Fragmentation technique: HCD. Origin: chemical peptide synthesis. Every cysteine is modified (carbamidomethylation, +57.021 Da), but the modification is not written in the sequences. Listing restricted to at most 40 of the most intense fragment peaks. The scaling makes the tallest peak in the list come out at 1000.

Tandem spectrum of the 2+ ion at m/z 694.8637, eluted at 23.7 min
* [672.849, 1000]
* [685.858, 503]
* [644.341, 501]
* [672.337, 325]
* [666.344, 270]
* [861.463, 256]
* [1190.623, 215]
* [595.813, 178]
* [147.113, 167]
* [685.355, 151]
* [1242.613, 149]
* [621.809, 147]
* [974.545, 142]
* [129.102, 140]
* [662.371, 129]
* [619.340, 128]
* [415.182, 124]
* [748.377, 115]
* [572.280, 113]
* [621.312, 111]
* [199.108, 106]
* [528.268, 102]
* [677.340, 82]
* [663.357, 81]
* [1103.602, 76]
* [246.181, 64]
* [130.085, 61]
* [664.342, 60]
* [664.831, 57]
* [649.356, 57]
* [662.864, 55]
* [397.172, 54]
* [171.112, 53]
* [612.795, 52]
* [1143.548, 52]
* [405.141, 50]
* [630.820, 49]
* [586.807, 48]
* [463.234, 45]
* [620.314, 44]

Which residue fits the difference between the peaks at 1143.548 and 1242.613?
The difference is 99.065, which corresponds to valine (V), residue mass 99.068.

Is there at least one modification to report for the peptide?
No, nothing to report.

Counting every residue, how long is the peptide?
The peptide has 12 residues.

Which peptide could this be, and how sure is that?
#1 TPSEIIERGCVK, very strong

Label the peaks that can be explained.
129.102 y(1)-18
130.085 y(1)-17
147.113 y(1)
171.112 a(2)
199.108 b(2)
246.181 y(2)
397.172 b(4)-18
415.182 b(4)
463.234 y(4)
528.268 b(5)
572.280 b(10)(2+)
586.807 y(10)-18(2+)
595.813 y(10)(2+)
619.340 y(5)
621.809 b(11)(2+)
644.341 y(11)(2+)
685.858 p-18(2+)
748.377 y(6)
861.463 y(7)
974.545 y(8)
1143.548 b(10)
1190.623 y(10)
1242.613 b(11)

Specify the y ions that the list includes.
y1, y2, y4, y5, y6, y7, y8, y10 and y11.

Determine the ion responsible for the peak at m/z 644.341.
Peak m/z 644.341 -> y(11)(2+): the last 11 residues (PSEIIERGCVK), charge 2+.

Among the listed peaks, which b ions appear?
b2, b4, b5, b10 and b11.